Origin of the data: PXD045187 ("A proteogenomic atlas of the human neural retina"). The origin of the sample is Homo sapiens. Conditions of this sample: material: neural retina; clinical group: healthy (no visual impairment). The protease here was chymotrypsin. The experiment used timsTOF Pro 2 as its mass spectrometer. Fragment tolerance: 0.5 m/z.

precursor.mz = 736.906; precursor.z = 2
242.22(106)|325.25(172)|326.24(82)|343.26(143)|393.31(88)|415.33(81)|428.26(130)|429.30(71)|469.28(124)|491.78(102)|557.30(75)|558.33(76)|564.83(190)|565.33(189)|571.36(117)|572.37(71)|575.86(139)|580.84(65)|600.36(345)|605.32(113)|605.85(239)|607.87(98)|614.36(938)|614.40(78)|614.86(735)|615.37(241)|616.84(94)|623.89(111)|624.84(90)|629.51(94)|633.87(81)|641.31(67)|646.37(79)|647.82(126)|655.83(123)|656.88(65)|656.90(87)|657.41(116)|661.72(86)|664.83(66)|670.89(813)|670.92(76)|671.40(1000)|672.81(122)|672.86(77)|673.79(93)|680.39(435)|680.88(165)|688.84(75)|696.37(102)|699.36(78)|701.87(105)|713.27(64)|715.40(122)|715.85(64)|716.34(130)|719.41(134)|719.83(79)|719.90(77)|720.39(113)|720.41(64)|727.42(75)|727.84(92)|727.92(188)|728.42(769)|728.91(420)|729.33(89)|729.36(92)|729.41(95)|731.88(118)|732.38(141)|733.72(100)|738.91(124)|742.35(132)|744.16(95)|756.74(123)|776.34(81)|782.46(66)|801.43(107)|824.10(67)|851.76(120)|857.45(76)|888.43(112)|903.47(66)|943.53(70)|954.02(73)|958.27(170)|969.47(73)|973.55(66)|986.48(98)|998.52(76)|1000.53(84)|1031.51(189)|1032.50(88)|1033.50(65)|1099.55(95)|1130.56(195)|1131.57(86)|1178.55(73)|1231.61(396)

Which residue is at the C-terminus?
Asparagine, written N.

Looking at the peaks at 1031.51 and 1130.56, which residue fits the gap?
The difference is 99.05, which corresponds to valine (V), residue mass 99.07.

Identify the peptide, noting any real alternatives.
IKTVETRDGQVIN - 0.99

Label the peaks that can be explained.
242.22 = b2+; 325.25 = b3-H2O+; 343.26 = b3+; 571.36 = b5+; 614.36 = b11++; 670.89 = b12++; 680.39 = y12++; 727.92 = precursor-H2O++; 801.43 = y7+; 943.53 = b8+; 1000.53 = b9+; 1031.51 = y9+; 1032.50 = y9+ iso1; 1130.56 = y10+; 1131.57 = y10+ iso1; 1231.61 = y11+

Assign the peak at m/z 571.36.
Assignment for m/z 571.36: b5+, i.e. the first 5 residues (IKTVE), charge 1+.

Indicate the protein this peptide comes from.
Vimentin (VIM, P08670), residues 444 to 456.

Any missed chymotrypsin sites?
Missed sites: 0.